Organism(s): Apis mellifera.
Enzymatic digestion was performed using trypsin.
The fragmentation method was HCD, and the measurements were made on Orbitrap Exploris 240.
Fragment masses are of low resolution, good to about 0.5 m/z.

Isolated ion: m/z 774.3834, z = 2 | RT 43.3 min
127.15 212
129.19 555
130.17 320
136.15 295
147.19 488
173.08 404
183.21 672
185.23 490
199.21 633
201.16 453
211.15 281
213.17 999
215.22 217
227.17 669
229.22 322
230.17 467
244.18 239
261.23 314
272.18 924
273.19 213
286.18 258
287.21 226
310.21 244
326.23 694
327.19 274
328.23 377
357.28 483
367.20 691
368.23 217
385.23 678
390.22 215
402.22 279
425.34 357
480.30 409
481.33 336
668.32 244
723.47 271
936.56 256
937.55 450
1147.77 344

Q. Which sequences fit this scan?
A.
1. GDNDPIDVLEIGYK (firm, 99%)

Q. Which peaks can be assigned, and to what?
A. 129.19: y1-18; 136.15: imm(Y); 147.19: y1; 173.08: b2; 310.21: y2; 367.20: y3; 368.23: y3+i; 402.22: b4; 480.30: y4; 936.56: y8